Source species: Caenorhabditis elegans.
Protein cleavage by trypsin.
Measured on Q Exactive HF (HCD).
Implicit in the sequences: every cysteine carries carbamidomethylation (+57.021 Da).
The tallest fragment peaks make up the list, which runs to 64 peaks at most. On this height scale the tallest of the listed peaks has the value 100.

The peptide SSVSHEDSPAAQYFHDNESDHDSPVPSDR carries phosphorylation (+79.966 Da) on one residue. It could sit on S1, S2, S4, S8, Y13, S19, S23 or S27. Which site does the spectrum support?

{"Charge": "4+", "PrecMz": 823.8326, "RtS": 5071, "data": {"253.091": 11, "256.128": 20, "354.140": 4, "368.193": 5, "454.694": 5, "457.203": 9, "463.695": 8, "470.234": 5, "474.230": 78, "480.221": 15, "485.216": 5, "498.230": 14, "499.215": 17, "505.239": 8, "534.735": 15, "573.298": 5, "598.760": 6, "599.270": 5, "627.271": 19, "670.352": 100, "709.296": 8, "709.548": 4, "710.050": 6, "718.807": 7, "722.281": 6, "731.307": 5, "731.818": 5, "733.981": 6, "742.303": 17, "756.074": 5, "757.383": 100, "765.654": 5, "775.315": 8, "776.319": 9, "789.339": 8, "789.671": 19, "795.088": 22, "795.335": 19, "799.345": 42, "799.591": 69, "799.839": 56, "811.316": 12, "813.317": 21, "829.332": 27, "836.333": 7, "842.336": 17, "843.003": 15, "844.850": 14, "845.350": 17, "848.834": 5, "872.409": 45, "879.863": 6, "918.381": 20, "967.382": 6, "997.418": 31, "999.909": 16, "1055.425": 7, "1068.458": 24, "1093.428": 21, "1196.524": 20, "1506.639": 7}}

Judged by y(9)^2+ at 505.239, y(7) at 757.383 and y(8) at 872.409, the fit is to S19 and not to S23. The fragment evidence, b(16)^2+ at 879.863 and b(14) at 1506.639, agrees with S19 but not with Y13. There is a fit between y(4) at 474.230, y(6) at 670.352 and y(7) at 757.383 and S19, and none between y(4) at 474.230, y(6) at 670.352 and y(7) at 757.383 and S27. The site is S19, and the peptide is written SSVSHEDSPAAQYFHDNES[Phospho]DHDSPVPSDR.

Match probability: 99%
Fragment assignments: 253.091 -> int HD | 256.128 -> b(3)-H2O | 354.140 -> int SHE | 368.193 -> int PAAQ | 454.694 -> b(9)-H2O^2+ | 457.203 -> y(4)-NH3 | 463.695 -> b(9)^2+ | 470.234 -> a(5) | 474.230 -> y(4) | 480.221 -> b(5)-H2O | 498.230 -> b(5) | 499.215 -> b(10)^2+ | 505.239 -> y(9)^2+ | 534.735 -> b(11)^2+ | 573.298 -> y(5) | 598.760 -> b(12)^2+ | 627.271 -> b(6) | 670.352 -> y(6) | 718.807 -> y(13)-H3PO4^2+ | 742.303 -> b(7) | 757.383 -> y(7) | 776.319 -> y(14)-H3PO4^2+ | 799.345 -> precursor-H3PO4^4+ | 799.591 -> precursor-H3PO4^4+ isotope | 799.839 -> precursor-H3PO4^4+ 2nd isotope | 811.316 -> b(8)-H2O | 829.332 -> b(8) | 844.850 -> y(15)-H3PO4^2+ | 845.350 -> y(15)-H3PO4^2+ isotope | 872.409 -> y(8) | 879.863 -> b(16)^2+ | 918.381 -> y(16)-H3PO4^2+ | 997.418 -> b(10) | 999.909 -> y(17)-H3PO4^2+ | 1068.458 -> b(11) | 1093.428 -> b(20)-H3PO4^2+ | 1196.524 -> b(12) | 1506.639 -> b(14)